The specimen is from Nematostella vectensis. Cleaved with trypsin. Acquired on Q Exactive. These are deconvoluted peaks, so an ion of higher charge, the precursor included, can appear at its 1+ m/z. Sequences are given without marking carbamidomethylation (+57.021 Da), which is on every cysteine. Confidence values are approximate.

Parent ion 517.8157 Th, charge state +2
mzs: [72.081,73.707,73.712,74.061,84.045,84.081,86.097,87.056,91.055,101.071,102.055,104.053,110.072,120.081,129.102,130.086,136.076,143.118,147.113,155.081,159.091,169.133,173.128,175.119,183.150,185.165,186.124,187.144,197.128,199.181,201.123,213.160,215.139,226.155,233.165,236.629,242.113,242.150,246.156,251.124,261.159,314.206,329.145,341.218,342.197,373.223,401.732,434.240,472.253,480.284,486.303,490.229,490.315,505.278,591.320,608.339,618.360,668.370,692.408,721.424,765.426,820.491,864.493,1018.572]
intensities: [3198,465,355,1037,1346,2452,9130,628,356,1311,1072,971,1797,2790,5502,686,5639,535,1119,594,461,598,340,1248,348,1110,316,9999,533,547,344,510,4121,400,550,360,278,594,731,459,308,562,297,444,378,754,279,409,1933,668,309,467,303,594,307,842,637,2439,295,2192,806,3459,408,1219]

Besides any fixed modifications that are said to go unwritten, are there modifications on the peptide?
No reportable modification.

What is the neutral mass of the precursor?
1033.617 Da, where the mass equals 2 times (m/z − 1.00728).

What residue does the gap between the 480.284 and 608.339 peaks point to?
The peaks are 128.055 apart, matching glutamine (Q) with residue mass 128.059.

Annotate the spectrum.
187.14 is a2 | 86.10 is imm. L/I | 129.10 is y1-H2O | 215.14 is b2 | 820.49 is y7 | 72.08 is imm. V | 120.08 is imm. F | 84.08 is imm. K-NH3 | 721.42 is y6 | 84.05 is imm. Q-NH3 | 101.07 is imm. Q | 147.11 is y1 | 185.17 is internal LV-CO | 74.06 is a1 | 608.34 is y5 | 130.09 is y1-NH3 | 480.28 is y4 | 242.15 is internal IQ | 314.21 is b3 | 197.13 is b2-H2O | 213.16 is internal LV | 341.22 is internal VIQ | 591.32 is y5-NH3

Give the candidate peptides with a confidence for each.
TLVIQFSVK
Posterior probability: 0.99
Also possible: n/a